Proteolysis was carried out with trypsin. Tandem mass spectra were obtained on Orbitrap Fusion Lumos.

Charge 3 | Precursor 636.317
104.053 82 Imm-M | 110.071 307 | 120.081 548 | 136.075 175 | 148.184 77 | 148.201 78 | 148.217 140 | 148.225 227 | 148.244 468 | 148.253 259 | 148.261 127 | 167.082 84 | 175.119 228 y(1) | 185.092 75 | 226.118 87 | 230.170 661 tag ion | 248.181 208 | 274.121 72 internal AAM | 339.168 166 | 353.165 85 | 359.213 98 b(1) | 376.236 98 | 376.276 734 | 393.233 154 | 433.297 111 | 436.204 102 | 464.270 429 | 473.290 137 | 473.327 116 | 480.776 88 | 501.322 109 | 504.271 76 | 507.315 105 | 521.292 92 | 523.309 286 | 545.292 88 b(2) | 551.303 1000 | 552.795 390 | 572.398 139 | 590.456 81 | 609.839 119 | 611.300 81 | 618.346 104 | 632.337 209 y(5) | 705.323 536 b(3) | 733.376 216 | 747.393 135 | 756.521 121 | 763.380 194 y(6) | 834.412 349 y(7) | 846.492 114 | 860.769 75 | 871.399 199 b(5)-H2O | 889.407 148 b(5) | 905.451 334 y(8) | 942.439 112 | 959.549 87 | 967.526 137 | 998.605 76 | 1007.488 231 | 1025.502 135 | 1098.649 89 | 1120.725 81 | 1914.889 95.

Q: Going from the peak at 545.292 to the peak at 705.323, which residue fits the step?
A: They sit 160.031 apart, and that matches cysteine (C) with carbamidomethylation (residue mass 160.031).

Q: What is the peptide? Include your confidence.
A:
1. (tmt)-EWC(cam)PSLAAMQESLR | 99%

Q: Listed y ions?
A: y1, y5, y6, y7 and y8.